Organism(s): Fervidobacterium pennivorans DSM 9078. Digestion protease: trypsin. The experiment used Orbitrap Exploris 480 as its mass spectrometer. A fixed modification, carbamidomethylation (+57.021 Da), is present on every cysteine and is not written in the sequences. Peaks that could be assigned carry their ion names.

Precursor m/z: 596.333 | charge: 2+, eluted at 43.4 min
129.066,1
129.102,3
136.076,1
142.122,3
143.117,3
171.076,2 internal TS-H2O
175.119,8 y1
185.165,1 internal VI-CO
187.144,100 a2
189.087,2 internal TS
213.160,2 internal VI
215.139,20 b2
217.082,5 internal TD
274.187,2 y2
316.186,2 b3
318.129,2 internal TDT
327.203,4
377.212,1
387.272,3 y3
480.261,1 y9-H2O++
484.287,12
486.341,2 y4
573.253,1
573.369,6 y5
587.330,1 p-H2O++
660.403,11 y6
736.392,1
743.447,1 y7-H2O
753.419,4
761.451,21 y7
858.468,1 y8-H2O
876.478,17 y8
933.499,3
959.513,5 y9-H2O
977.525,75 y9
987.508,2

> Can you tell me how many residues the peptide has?
Number of residues: 11.

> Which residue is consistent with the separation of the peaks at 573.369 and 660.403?
Gap: 87.034 | Match: serine (S) | Residue mass: 87.032

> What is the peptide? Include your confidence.
1) TITDTSSVIVR, confident, 99%

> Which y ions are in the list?
y1, y2, y3, y4, y5, y6, y7, y8 and y9.

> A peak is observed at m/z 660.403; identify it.
Ion: y6. m/z: 660.403. Corresponds to the last 6 residues (SSVIVR), charge 1+.

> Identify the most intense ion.
The ion a2 gives the peak at m/z 187.144; it corresponds to the first 2 residues (TI), charge 1+, minus CO.